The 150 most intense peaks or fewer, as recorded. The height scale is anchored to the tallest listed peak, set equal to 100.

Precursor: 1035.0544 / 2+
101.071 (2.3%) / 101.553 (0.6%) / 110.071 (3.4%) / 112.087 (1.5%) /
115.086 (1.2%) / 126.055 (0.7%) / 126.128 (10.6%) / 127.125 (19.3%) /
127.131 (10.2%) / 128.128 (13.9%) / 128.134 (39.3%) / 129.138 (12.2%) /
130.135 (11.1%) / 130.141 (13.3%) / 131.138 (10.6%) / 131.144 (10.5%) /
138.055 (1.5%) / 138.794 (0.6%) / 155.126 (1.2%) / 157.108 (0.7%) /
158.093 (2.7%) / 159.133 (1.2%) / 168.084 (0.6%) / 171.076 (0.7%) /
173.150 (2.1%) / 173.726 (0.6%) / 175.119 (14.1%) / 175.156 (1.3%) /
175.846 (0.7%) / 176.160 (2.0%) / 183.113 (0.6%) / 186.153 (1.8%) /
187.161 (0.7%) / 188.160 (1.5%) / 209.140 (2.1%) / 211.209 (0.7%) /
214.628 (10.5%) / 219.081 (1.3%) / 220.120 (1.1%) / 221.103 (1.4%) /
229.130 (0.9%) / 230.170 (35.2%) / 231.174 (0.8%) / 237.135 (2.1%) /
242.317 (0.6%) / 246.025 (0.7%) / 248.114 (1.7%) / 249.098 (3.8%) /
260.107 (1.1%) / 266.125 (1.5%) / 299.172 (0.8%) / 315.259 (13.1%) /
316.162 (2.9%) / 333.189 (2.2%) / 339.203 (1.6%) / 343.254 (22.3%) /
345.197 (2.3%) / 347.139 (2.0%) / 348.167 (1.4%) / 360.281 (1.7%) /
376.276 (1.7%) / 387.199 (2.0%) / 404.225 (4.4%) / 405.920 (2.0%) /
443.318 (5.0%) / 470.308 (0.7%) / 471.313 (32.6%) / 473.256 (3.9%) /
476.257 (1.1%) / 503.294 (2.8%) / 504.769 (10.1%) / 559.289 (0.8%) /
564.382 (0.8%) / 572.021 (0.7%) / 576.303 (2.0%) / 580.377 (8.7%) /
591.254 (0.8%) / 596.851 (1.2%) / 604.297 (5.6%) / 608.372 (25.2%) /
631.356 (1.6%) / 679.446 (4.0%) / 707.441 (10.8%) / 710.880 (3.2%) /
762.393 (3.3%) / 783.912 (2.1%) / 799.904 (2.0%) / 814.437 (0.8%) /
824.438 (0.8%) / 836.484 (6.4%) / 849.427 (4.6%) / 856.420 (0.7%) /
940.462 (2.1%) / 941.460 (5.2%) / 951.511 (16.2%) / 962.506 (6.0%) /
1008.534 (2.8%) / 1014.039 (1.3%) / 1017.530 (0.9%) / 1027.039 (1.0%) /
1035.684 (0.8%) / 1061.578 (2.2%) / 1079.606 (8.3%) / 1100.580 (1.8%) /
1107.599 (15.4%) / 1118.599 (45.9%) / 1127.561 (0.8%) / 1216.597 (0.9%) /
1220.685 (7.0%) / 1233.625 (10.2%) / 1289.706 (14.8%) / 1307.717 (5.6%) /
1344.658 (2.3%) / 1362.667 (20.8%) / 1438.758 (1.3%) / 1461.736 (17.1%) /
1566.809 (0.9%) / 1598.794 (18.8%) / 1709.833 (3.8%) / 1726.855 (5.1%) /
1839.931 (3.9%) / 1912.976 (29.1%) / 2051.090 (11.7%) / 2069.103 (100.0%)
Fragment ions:
m/z 101.071: imm Q
m/z 110.071: imm H
m/z 112.087: imm R-NH3
m/z 126.128: reporter
m/z 127.125: reporter
m/z 127.131: reporter
m/z 128.128: reporter
m/z 128.134: reporter
m/z 129.138: reporter
m/z 130.135: reporter
m/z 130.141: reporter
m/z 131.138: reporter
m/z 131.144: reporter
m/z 157.108: y1-H2O
m/z 158.093: y1-NH3
m/z 175.119: y1
m/z 209.140: HV-CO internal
m/z 219.081: SM internal
m/z 229.130: y2-NH3
m/z 230.170: whole tag
m/z 231.174: whole tag isotope
m/z 237.135: HV internal
m/z 260.107: MQ internal
m/z 266.125: QH internal
m/z 299.172: QVA internal
m/z 315.259: a1
m/z 316.162: y3-NH3
m/z 333.189: y3
m/z 343.254: b1
m/z 347.139: SMQ internal
m/z 387.199: y4-NH3
m/z 404.225: y4
m/z 443.318: a2
m/z 471.313: b2
m/z 503.294: y5
m/z 580.377: a3
m/z 608.372: b3
m/z 631.356: y6
m/z 679.446: a4
m/z 707.441: b4
m/z 710.880: b11-H2O++
m/z 762.393: y7
m/z 783.912: b12++
m/z 799.904: y15++
m/z 824.438: b13-H2O++
m/z 836.484: b5
m/z 849.427: y8
m/z 951.511: b6
m/z 962.506: y9
m/z 1008.534: b7
m/z 1061.578: y10
m/z 1079.606: a8
m/z 1100.580: y11-H2O
m/z 1107.599: b8
m/z 1118.599: y11
m/z 1216.597: y12-NH3
m/z 1220.685: b9
m/z 1233.625: y12
m/z 1289.706: b10-H2O
m/z 1307.717: b10
m/z 1344.658: y13-H2O
m/z 1362.667: y13
m/z 1438.758: b11
m/z 1461.736: y14
m/z 1566.809: b12
m/z 1598.794: y15
m/z 1709.833: y16-NH3
m/z 1726.855: y16
m/z 2069.103: parent
Interpretation: [TMT6plex]-LQHVEDGVLSMQVASAR - very strong
Modified residues: a TMT 6/10/11-plex tag on the N-terminus
Elemental formula: C85[13C]4H150N25[15N]O28S
Theoretical neutral mass: 2068.0938 Da
Precursor mass error: +0.2 ppm
Matched intensity: 83%
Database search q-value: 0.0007
Organism: Homo sapiens
Measured neutral mass: 2068.094 Da
Stretches of unproven order: S15-A16

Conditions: The sample was obtained from Homo sapiens. Sample conditions: material: esophageal biopsy; multiplexed: Barrett's esophagus, paired adjacent normal and non-Barrett's control biopsies. Cleaved with trypsin. The mass spectrometer used for acquisition was Q Exactive HF-X. Processing: isotope clusters collapsed and converted to charge 1; other peaks left as measured.